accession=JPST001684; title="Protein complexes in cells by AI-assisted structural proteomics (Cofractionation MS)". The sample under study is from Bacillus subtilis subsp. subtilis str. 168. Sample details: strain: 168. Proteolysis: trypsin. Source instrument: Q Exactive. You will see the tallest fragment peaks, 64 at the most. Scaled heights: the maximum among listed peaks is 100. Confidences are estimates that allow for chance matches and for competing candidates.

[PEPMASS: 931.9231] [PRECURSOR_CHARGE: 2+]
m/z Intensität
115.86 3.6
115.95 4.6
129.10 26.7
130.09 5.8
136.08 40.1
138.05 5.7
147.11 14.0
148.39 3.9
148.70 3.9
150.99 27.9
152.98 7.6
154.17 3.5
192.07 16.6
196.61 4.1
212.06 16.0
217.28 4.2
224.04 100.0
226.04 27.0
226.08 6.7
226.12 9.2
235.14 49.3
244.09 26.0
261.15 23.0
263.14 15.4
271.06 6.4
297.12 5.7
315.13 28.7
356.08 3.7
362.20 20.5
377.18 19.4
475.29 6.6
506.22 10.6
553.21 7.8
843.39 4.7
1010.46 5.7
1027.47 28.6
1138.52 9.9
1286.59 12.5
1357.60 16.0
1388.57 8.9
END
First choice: YVNEAMQGQHDDITNK, probability 0.99
Modifications: none | Molecular formula: C77H119N23O29S | Calculated mass: 1861.8265 Da | Error: +2.8 ppm | Explained intensity: 59% | Backbone bonds with an ion: 9 of 15 | Source protein: Tryptophan prenyltransferase ComQ (comQ, P33690) | Protein's organism: Bacillus subtilis | Stretches of unproven order: Y1-V2, M6-Q7, G8-D12
Peak assignments:
y1-H2O 129.10
y1-NH3 130.09
Y immonium 136.08
y1 147.11
int. NE-H2O 226.08
a2 235.14
int. NE 244.09
y2 261.15
b2 263.14
int. NEA-H2O 297.12
int. NEA 315.13
y3 362.20
b3 377.18
y4 475.29
b4 506.22
y9-NH3 1010.46
y9 1027.47
y10-NH3 1138.52
y11 1286.59
y12 1357.60
b12 1388.57